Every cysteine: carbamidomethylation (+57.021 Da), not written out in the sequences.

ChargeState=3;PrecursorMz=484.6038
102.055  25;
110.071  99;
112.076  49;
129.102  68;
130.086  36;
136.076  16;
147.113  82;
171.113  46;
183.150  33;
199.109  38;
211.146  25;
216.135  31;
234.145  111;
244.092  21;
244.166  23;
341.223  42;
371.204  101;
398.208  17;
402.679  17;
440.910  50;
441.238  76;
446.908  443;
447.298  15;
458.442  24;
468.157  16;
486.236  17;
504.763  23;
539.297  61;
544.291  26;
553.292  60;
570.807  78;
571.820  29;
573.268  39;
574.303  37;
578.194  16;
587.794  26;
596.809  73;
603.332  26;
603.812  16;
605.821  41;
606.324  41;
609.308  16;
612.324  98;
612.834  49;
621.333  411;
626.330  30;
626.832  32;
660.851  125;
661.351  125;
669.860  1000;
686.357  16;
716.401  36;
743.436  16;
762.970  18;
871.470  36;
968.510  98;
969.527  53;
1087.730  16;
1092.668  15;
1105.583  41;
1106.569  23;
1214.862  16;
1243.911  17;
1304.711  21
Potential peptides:
1. IPTNARLLSDHSK | 0.99
PTMs: none; Elemental formula: C62H106N20O20; Theoretical neutral mass: 1450.7892 Da; Intensity explained: 68%; Backbone bonds with an ion: 9 of 12; From protein: SPARC-like protein 1 (SPARCL1, Q14515); Protein positions: 17-29; Protein's organism: Homo sapiens; Precursor neutral mass: 1450.790 Da
Fragment annotation:
102.055  25 "unassigned";
110.071  99 "immonium H";
112.076  49 "unassigned";
129.102  68 "y1-18";
130.086  36 "y1-17";
136.076  16 "unassigned";
147.113  82 "y1";
171.113  46 "internal PT-28";
183.150  33 "a2";
199.109  38 "internal PT";
211.146  25 "b2";
216.135  31 "y2-18";
234.145  111 "y2";
244.092  21 "unassigned";
244.166  23 "unassigned";
341.223  42 "unassigned";
371.204  101 "y3";
398.208  17 "unassigned";
402.679  17 "unassigned";
440.910  50 "unassigned";
441.238  76 "unassigned";
446.908  443 "y12^3";
447.298  15 "unassigned";
458.442  24 "unassigned";
468.157  16 "unassigned";
486.236  17 "y4";
504.763  23 "unassigned";
539.297  61 "unassigned";
544.291  26 "unassigned";
553.292  60 "unassigned";
570.807  78 "y10^2";
571.820  29 "unassigned";
573.268  39 "y5";
574.303  37 "unassigned";
578.194  16 "unassigned";
587.794  26 "unassigned";
596.809  73 "unassigned";
603.332  26 "unassigned";
603.812  16 "unassigned";
605.821  41 "unassigned";
606.324  41 "unassigned";
609.308  16 "unassigned";
612.324  98 "y11-18^2";
612.834  49 "unassigned";
621.333  411 "y11^2";
626.330  30 "unassigned";
626.832  32 "unassigned";
660.851  125 "y12-18^2";
661.351  125 "y12-17^2";
669.860  1000 "y12^2";
686.357  16 "y6";
716.401  36 "unassigned";
743.436  16 "unassigned";
762.970  18 "unassigned";
871.470  36 "unassigned";
968.510  98 "unassigned";
969.527  53 "unassigned";
1087.730  16 "unassigned";
1092.668  15 "unassigned";
1105.583  41 "unassigned";
1106.569  23 "unassigned";
1214.862  16 "unassigned";
1243.911  17 "unassigned";
1304.711  21 "unassigned"

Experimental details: The sample was prepared from Homo sapiens. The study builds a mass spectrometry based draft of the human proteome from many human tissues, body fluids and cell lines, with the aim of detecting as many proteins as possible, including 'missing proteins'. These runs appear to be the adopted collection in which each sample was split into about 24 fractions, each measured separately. Fragmented using HCD.